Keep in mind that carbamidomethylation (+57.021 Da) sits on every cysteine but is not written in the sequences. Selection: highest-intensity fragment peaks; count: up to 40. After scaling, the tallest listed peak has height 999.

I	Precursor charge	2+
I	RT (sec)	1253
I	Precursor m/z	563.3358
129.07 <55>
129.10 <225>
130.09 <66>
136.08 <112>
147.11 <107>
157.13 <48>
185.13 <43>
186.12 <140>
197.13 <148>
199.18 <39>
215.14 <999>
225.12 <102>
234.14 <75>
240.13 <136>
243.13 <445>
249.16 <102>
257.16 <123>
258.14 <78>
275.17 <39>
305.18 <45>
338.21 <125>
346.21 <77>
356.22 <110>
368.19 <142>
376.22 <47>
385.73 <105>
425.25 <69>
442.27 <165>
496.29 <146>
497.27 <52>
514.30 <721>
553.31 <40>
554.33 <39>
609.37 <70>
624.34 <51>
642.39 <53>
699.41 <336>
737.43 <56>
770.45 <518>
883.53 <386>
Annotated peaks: y1 +K (147.11), y2 +Q (275.17), y3 +A (346.21), y5 +PA (514.30), y6 +K (642.39), y7 +G (699.41), y8 +A (770.45), y8^2+ (385.73), y9 +L (883.53), y9^2+ (442.27), b2 +EI (243.13), b3 +L (356.22), y1-18 (129.10), y1-17 (130.09), y2-18 (257.16), y2-17 (258.14), y5-17 (497.27), b2-18 (225.12), b3-18 (338.21), a2 (215.14), prec-18^2+ (554.33), int(AG) (129.07), int(LA-28) (157.13), int(LA) (185.13), int(GK) (186.12), int(PAA) (240.13), int(PAAQ) (368.19)
Best match: EILAGKPAAQK [very high]
Mods: none; Elemental formula: C50H88N14O15; Species: Homo sapiens; Measured neutral mass: 1124.657 Da; Residues the ladder does not order: E1-I2, P7-A8

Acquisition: The sample material stems from Homo sapiens. Recorded for this sample: clinical group: histologically normal; time: adult; material: B cells; extract: basic reversed-phase peptide fractionation; method: basic reversed-phase fractionation, LTQ Orbitrap Elite; fraction: 22. Protease: trypsin. Fragmented by HCD.